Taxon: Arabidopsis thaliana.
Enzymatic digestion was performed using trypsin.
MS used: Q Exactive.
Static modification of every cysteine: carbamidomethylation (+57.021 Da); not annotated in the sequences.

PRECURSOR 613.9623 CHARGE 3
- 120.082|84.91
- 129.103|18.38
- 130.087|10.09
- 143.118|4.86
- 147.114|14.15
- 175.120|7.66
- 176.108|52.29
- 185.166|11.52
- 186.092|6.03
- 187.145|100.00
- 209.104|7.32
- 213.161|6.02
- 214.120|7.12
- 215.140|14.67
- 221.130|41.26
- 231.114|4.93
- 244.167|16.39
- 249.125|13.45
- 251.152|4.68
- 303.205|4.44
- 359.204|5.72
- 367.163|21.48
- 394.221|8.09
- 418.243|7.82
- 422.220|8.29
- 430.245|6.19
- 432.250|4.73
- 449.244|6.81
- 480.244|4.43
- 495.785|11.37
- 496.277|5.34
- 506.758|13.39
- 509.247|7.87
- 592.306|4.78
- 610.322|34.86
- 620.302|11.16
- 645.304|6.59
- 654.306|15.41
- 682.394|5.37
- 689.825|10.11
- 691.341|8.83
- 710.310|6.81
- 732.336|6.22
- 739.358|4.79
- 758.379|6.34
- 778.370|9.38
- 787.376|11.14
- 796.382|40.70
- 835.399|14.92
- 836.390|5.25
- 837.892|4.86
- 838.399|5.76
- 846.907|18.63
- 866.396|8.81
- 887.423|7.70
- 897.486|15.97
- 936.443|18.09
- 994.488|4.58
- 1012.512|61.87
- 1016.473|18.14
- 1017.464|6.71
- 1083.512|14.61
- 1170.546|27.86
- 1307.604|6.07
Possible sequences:
#1 FTGGVAHSFTGSASDRDK 0.99
Mods: none
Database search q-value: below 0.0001
Residues whose order the peaks leave open: A6-H7, R16-D17
Peak labels: 147.11 (y1+); 418.24 (y3+); 620.30 (y5+); 691.34 (y6+); 778.37 (y7+); 835.40 (y8+); 936.44 (y9+); 1083.51 (y10+); 1170.55 (y11+); 689.83 (y13++); 739.36 (y14++); 796.38 (y16++); 846.91 (y17++); 249.13 (b2+); 1307.60 (b14+); 654.31 (b14++); 129.10 (y1-H2O+); 130.09 (y1-NH3+); 787.38 (y16-H2O++); 837.89 (y17-H2O++); 838.40 (y17-NH3++); 231.11 (b2-H2O+); 645.30 (b14-H2O++); 221.13 (a2+); 209.10 (internal-AH); 214.12 (internal-GGV); 120.08 (imm. F)